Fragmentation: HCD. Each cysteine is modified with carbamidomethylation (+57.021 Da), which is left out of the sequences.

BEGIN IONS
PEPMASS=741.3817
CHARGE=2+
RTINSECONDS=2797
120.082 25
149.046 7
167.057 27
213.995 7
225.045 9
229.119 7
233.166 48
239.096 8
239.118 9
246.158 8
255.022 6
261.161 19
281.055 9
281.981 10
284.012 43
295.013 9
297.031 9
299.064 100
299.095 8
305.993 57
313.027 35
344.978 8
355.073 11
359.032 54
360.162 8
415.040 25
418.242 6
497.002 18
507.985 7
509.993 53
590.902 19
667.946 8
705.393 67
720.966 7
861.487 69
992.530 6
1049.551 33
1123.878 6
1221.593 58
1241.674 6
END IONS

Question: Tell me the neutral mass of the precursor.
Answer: 1480.749 Da, calculated as (m/z − 1.00728) × 2.

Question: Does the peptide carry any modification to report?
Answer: No, none.

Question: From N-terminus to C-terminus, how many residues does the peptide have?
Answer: Number of residues: 15.

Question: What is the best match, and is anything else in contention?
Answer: FLGDGMGVSTVTAAR 99%

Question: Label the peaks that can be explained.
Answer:
m/z 246.158: y2
m/z 418.242: y4
m/z 705.393: y7
m/z 861.487: y9
m/z 992.530: y10
m/z 1049.551: y11
m/z 1221.593: y13
m/z 261.161: b2
m/z 233.166: a2
m/z 120.082: imm(F)

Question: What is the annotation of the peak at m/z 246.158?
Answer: Peak at m/z 246.158, assigned y2: the last 2 residues (AR), charge 1+.

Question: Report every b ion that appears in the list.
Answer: b2.

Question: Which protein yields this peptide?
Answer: Alkaline phosphatase, tissue-nonspecific isozyme (ALPL, P05186), residues 57 to 71 (other genes whose proteins hold it: 2).

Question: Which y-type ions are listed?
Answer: y2, y4, y7, y9, y10, y11 and y13.